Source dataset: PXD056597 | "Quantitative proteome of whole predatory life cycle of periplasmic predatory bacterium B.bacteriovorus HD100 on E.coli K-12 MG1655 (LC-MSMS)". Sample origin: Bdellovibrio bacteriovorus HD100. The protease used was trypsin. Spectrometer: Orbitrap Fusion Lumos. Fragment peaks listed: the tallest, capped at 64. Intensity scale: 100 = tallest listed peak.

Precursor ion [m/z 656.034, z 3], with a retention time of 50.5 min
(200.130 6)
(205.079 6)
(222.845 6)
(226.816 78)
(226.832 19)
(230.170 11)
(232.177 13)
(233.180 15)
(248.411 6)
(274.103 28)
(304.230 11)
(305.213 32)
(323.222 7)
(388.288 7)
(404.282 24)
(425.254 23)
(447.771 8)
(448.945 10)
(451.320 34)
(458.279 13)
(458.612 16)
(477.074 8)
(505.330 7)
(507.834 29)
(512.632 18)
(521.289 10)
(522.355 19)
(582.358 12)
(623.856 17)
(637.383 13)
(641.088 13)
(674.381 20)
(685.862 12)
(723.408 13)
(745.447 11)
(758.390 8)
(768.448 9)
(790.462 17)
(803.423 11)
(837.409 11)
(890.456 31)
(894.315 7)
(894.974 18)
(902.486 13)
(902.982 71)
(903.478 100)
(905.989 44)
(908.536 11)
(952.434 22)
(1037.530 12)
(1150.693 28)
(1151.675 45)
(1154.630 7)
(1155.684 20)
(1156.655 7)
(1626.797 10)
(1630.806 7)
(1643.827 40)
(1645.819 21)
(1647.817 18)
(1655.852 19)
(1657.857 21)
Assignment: (tmtpro)-SENMADK(tmtpro)MK(tmtpro) (probable, 90%)
Chemical formula: C65[13C]21H147N15[15N]6O25S2; Calculated mass: 1965.0845 Da; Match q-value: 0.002; Protein: Uncharacterized protein (Bd2456, Q6MKE2); Taxon: Bdellovibrio bacteriovorus; Measured neutral mass: 1965.080 Da; Stretches of unproven order: S1-E2, N3-A5
Peaks accounted for: whole tag = 305.213, y(1) = 451.320, y(3)^2+ = 507.834, b(2) = 521.289, y(2) = 582.358, y(7)^2+ = 723.408, b(8)^2+ = 758.390, b(5) = 837.409, b(6) = 952.434